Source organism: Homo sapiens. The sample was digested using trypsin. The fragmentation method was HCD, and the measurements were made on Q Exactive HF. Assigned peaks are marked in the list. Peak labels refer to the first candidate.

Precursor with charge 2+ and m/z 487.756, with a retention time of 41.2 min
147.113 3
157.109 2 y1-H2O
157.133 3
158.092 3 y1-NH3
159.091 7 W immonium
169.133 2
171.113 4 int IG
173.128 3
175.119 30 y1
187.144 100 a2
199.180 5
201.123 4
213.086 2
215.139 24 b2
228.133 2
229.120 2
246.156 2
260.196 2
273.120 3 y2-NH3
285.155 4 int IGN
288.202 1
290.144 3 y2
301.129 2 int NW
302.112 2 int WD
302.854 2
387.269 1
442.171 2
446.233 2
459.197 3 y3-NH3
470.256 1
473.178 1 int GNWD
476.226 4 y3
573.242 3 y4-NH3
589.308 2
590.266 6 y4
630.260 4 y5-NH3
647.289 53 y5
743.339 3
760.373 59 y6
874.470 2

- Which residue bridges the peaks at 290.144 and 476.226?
  With a residue mass of 186.079, tryptophan (W) matches the gap of 186.082.

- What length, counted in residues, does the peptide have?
  8 residues in total.

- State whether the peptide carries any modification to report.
  Negative.

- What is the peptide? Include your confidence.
  TLIGNWDR (confidence 99%)

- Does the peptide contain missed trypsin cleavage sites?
  The peptide contains none.

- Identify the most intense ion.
  The ion a2 gives the peak at m/z 187.144; it corresponds to the first 2 residues (TL), charge 1+, minus CO.